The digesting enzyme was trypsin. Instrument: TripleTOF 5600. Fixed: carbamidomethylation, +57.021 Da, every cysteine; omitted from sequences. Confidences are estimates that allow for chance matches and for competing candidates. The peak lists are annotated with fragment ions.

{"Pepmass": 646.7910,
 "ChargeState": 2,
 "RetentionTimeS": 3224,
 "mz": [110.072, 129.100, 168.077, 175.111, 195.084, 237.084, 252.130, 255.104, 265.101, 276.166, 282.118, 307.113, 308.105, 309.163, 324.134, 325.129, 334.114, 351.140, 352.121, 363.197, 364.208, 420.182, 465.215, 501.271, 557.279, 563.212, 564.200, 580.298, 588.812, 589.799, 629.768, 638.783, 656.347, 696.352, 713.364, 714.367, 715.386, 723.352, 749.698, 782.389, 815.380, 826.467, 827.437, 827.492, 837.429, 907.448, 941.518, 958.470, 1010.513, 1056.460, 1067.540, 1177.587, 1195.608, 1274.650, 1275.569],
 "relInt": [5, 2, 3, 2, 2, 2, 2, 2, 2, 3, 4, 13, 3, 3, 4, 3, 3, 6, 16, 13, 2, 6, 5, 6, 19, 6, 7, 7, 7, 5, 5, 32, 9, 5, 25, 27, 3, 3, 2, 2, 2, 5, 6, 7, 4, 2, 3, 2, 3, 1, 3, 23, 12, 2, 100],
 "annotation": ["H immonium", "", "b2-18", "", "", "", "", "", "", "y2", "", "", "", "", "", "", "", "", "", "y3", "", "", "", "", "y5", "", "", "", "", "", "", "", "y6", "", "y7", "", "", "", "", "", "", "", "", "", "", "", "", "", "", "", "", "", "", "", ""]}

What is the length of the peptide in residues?
A total of 12 residues.

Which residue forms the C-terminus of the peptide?
R, that is, arginine.

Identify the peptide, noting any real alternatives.
QGS[Phospho]NLGVGHSTR (99%)

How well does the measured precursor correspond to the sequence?
The calculated m/z equals 646.7908; accordingly, the error equals +0.3 ppm.

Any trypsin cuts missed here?
There are none.

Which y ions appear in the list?
y2, y3, y5, y6 and y7.

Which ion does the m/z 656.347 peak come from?
m/z 656.347: y6, the last 6 residues (VGHSTR), charge 1+.